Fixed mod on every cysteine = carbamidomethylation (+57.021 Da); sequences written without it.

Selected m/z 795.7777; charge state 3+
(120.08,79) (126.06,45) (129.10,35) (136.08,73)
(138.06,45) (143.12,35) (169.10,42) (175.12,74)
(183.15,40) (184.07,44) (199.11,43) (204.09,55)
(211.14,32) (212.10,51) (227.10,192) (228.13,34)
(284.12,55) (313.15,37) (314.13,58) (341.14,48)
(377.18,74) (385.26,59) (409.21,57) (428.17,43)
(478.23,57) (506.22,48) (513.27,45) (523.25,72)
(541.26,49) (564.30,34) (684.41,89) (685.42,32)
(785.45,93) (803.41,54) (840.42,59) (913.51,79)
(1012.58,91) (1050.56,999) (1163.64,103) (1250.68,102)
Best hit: GIPAFFTPAALSTVVQTGELPLR
Conf.: 0.90
Lower-ranked matches: none
Chemical formula: C111H177N27O31
Theoretical neutral mass: 2384.3104 Da
Cleavages seen: 6 of 22
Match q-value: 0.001
From protein: 3-oxoacid CoA-transferase (SEUCBS140593_003085, A0ABP0BC67)
Location: 151-173
Measured neutral mass: 2384.311 Da
Order not fixed by the main ion series: G1-V14, G18-L20, P21-L22
What each peak is: immonium F = 120.08, a2 = 143.12, internal PA = 169.10, y1 = 175.12, internal IP-CO = 183.15, internal TP = 199.11, internal IP = 211.14, internal VQ = 228.13, y3 = 385.26, y6 = 684.41, y7 = 785.45, y8 = 913.51, y9 = 1012.58

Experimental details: Species sampled: Sporothrix sp. Enzyme used for proteolysis: trypsin. The spectra come from Orbitrap Exploris 480, and fragmentation was by HCD.